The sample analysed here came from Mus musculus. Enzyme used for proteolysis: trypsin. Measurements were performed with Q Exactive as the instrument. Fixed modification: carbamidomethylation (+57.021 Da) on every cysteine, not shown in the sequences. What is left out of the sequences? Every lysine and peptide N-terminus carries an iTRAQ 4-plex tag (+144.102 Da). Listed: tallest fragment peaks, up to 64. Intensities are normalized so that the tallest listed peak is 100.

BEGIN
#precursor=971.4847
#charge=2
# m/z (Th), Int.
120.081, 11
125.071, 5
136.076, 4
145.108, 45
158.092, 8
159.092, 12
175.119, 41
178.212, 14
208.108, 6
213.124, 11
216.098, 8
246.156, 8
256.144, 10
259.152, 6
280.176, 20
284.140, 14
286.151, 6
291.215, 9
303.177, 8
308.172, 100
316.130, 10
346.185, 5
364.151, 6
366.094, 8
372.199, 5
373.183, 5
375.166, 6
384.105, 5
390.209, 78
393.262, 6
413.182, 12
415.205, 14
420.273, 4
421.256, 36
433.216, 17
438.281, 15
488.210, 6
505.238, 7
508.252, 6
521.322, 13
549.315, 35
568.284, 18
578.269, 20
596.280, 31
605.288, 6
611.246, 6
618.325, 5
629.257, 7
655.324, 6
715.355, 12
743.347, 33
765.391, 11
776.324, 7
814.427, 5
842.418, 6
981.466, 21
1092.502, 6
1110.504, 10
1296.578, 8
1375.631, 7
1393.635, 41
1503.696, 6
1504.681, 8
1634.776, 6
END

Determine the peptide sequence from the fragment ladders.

The precursor's neutral mass is 1940.955 Da, given m/z 971.4847 and charge 2+.

y ions, from the C-terminus, starting at water plus a proton (19.018):
y1 175.119: +156.101 = R
y2 303.177: +128.058 = Q
y3 390.209: +87.032 = S
y4 505.238: +115.029 = D
y5 618.325: +113.087 = L/I
y6 765.391: +147.066 = F
y8 981.466: +216.075 = perhaps D + T, or E + S (order unknown)
y9 1110.504: +129.038 = E
y10 1296.578: +186.074 = W
y11 1393.635: +97.057 = P
y13 1634.776: +241.141 = perhaps L/I + Q (order unknown)
Going from the last y ion to the whole peptide (MH+): 307.19 = Y with the terminal +144.10

b series read N-terminus first; origin at a proton (1.007):
b1 308.172: +307.165 = Y with the terminal +144.10
b2 421.256: +113.084 = L/I
b3 549.315: +128.059 = Q

Together the steps give YLQPWE[216.075 Da]FLDSQR, with each open stretch written as its mass. Leu and Ile weigh the same, so both are written L.

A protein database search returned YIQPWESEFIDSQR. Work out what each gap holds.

SE weighs 216.075, for the gap of 216.075.
Calculated mass 1940.939 Da; observed 1940.955 Da.

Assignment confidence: 90%
Peak identities:
175.12,y1 +R
303.18,y2 +Q
390.21,y3 +S
505.24,y4 +D
618.33,y5 +I
765.39,y6 +F
981.47,y8 +SE
1110.50,y9 +E
1296.58,y10 +W
1393.64,y11 +P
1634.78,y13 +IQ
308.17,b1 +Y
421.26,b2 +I
549.32,b3 +Q
158.09,y1-NH3
286.15,y2-NH3
372.20,y3-H2O
373.18,y3-NH3
488.21,y4-NH3
1092.50,y9-H2O
1375.63,y11-H2O
1503.70,y12-H2O
1504.68,y12-NH3
280.18,a1
393.26,a2
521.32,a3
216.10,int(SQ)
256.14,int(PW-CO)
284.14,int(PW)
316.13,int(WE)
364.15,int(SEF)
413.18,int(PWE)
629.26,int(PWESE)
776.32,int(PWESEF)
120.08,imm(F)
136.08,imm(Y)
159.09,imm(W)
145.11,cleaved tag